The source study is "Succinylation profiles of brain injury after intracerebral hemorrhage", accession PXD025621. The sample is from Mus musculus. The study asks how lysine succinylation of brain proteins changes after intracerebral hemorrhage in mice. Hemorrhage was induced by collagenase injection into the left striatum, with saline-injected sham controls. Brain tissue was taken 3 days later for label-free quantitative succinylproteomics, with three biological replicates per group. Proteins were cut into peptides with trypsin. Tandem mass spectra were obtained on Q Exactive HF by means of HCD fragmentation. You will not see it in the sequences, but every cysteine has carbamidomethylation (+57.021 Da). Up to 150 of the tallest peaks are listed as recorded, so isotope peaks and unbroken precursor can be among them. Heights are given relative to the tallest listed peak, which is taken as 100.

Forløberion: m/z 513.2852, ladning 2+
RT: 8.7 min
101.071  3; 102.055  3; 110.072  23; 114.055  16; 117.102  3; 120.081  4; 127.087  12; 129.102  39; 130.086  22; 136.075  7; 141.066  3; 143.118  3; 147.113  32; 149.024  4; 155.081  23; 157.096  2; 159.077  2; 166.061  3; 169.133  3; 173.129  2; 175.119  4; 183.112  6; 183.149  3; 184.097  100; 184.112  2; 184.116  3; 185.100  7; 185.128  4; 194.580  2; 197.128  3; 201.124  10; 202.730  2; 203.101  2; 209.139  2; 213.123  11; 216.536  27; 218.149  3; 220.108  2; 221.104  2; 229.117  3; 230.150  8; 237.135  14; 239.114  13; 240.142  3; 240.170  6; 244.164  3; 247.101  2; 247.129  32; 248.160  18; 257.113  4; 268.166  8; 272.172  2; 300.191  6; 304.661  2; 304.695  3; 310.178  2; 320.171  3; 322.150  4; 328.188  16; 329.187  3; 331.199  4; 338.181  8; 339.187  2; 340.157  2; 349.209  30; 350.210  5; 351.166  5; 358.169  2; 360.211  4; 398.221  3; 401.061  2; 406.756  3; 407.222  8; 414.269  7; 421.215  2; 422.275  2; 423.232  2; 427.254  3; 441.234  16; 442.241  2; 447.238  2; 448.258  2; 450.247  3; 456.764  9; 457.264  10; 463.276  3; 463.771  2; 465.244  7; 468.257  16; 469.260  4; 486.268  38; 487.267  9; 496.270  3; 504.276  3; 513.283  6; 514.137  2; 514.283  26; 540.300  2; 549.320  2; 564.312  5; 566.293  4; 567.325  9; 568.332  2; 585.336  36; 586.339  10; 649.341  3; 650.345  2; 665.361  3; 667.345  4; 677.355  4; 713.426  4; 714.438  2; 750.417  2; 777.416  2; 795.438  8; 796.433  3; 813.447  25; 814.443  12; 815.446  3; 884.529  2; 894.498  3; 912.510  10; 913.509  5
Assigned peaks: 110.072 = imm. H, 114.055 = b1, 129.102 = y1-H2O, 130.086 = y1-NH3, 147.113 = y1, 185.128 = a2, 203.101 = internal-TT, 209.139 = internal-VH-CO, 213.123 = b2, 221.104 = internal-HT-H2O, 230.150 = y2-H2O, 237.135 = internal-VH, 239.114 = internal-HT, 248.160 = y2, 300.191 = internal-VK[Succinyl]-CO, 320.171 = internal-VHT-H2O, 328.188 = internal-VK[Succinyl], 329.187 = internal-VK[Succinyl] iso1, 331.199 = y3-H2O, 338.181 = internal-VHT, 339.187 = internal-VHT iso1, 349.209 = y3, 350.210 = y3 iso1, 398.221 = y6-H2O++, 407.222 = y6++, 427.254 = internal-VK[Succinyl]V, 441.234 = b3, 442.241 = b3 iso1, 456.764 = y7++, 457.264 = y7++ iso1, 465.244 = internal-K[Succinyl]VH, 468.257 = y4-H2O, 469.260 = y4-H2O iso1, 486.268 = y4, 487.267 = y4 iso1, 504.276 = parent-H2O++, 513.283 = parent++, 540.300 = b4, 564.312 = internal-VK[Succinyl]VH, 566.293 = internal-K[Succinyl]VHT, 567.325 = y5-H2O, 568.332 = y5-H2O iso1, 585.336 = y5, 586.339 = y5 iso1, 677.355 = b5, 795.438 = y6-H2O, 813.447 = y6, 814.443 = y6 iso1, 815.446 = y6 iso2, 894.498 = y7-H2O, 912.510 = y7, 913.509 = y7 iso1
Suggested sequence: [Acetyl]-AVK[Succinyl]VHTTK (confident)
Modifications: acetylation on the N-terminus and succinylation on K3 | Elemental formula: C45H76N12O15 | Precursor error: +0.5 ppm | Share of listed intensity explained: 56% | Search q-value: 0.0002 | Protein's organism: Mus musculus | Stretches of unproven order: none